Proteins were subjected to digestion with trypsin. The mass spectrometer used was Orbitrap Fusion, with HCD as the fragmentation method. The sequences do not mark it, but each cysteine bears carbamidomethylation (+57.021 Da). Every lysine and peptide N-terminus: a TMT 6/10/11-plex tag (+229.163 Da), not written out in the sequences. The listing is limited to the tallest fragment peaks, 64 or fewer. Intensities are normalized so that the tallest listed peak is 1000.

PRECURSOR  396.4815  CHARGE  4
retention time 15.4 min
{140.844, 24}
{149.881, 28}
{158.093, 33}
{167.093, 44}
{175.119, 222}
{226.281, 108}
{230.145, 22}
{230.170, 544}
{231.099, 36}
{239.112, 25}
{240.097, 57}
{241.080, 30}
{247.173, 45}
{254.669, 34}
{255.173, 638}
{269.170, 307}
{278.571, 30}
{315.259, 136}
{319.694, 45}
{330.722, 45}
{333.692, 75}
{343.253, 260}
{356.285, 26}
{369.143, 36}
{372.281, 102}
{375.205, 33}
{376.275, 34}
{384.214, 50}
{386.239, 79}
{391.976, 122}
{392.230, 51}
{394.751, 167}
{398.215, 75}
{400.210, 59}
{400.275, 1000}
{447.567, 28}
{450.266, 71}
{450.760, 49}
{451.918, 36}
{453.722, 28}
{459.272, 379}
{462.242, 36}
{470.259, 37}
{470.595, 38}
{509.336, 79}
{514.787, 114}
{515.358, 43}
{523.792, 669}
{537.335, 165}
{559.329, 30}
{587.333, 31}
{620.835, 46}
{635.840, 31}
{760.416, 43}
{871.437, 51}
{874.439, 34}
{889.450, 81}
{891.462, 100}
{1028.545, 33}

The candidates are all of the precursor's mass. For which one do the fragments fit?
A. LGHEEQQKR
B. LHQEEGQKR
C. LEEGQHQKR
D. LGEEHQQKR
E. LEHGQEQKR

A, LGHEEQQKR.

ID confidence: secure
Ions assigned:
y1-NH3	158.093
y1	175.119
cleaved tag	230.170
b3^2	269.170
a1	315.259
y3^2	330.722
b4^2	333.692
b1	343.253
a2	372.281
y4-NH3^2	386.239
prec-H2O^4	391.976
prec-NH3^4	392.230
y4^2	394.751
b5^2	398.215
b2	400.275
y5-H2O^2	450.266
y5-NH3^2	450.760
y5^2	459.272
b6^2	462.242
a3	509.336
y6-H2O^2	514.787
y6^2	523.792
b3	537.335
y8^2	620.835